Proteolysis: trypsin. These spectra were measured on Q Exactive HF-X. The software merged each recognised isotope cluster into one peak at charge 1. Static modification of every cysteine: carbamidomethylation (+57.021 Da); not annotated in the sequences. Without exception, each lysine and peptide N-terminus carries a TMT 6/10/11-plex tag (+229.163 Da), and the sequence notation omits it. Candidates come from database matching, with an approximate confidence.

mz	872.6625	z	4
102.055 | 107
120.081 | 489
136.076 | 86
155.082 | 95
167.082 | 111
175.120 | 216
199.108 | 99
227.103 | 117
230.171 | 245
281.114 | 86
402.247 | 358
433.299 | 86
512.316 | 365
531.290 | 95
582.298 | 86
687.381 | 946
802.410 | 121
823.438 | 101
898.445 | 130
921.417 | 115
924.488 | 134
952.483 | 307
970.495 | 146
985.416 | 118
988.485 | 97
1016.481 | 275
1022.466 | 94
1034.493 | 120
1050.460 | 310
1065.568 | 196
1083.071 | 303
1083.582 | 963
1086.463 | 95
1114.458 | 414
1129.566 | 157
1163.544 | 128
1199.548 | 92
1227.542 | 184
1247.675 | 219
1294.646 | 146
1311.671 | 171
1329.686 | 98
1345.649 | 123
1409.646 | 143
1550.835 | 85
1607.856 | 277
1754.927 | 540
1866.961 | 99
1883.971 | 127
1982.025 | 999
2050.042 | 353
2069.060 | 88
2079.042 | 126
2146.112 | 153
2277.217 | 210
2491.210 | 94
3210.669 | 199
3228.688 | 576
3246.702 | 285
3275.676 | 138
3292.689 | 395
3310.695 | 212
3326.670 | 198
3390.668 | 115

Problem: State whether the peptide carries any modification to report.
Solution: Yes: phosphorylation on S3, oxidation on M4 and phosphorylation on S10.

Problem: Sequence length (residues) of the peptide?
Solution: Residues: 29.

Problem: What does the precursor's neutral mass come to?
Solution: 3486.621 Da = 4 × (m/z − 1.00728).

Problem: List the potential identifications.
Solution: RGS(+79.97)M(+15.99)NNELLS(+79.97)PEFGPVRDPLADGVEGLGR, probability 0.99

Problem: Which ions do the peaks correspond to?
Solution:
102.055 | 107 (E immonium)
120.081 | 489 (F immonium)
136.076 | 86 (unknown)
155.082 | 95 (GP internal)
167.082 | 111 (unknown)
175.120 | 216 (y1)
199.108 | 99 (PE-28 internal)
227.103 | 117 (PE internal)
230.171 | 245 (intact tag)
281.114 | 86 (unknown)
402.247 | 358 (y4)
433.299 | 86 (unknown)
512.316 | 365 (b3-98)
531.290 | 95 (y5)
582.298 | 86 (a3)
687.381 | 946 (y7)
802.410 | 121 (y8)
823.438 | 101 (unknown)
898.445 | 130 (unknown)
921.417 | 115 (b6-64)
924.488 | 134 (unknown)
952.483 | 307 (unknown)
970.495 | 146 (unknown)
985.416 | 118 (b6)
988.485 | 97 (unknown)
1016.481 | 275 (b7-98)
1022.466 | 94 (unknown)
1034.493 | 120 (unknown)
1050.460 | 310 (b7-64)
1065.568 | 196 (y11-18)
1083.071 | 303 (unknown)
1083.582 | 963 (y11)
1086.463 | 95 (a7)
1114.458 | 414 (b7)
1129.566 | 157 (b8-98)
1163.544 | 128 (b8-64)
1199.548 | 92 (a8)
1227.542 | 184 (b8)
1247.675 | 219 (unknown)
1294.646 | 146 (b21-98^2)
1311.671 | 171 (unknown)
1329.686 | 98 (unknown)
1345.649 | 123 (unknown)
1409.646 | 143 (b10-98)
1550.835 | 85 (y15)
1607.856 | 277 (y16)
1754.927 | 540 (y17)
1866.961 | 99 (unknown)
1883.971 | 127 (y18)
1982.025 | 999 (unknown)
2050.042 | 353 (y20-98)
2069.060 | 88 (unknown)
2079.042 | 126 (unknown)
2146.112 | 153 (unknown)
2277.217 | 210 (unknown)
2491.210 | 94 (unknown)
3210.669 | 199 (unknown)
3228.688 | 576 (unknown)
3246.702 | 285 (unknown)
3275.676 | 138 (unknown)
3292.689 | 395 (unknown)
3310.695 | 212 (unknown)
3326.670 | 198 (unknown)
3390.668 | 115 (unknown)

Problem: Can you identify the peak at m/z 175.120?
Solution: m/z: 175.120 | Ion: y1 | Description: the last residue (R), charge 1+

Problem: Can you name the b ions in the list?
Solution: b6, b7 and b8.

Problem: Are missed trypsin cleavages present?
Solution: 2 altogether: after R1 and R17.

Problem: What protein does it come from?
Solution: Membrane-associated phosphatidylinositol transfer protein 1 (PITPNM1, O00562), residues 591 to 619.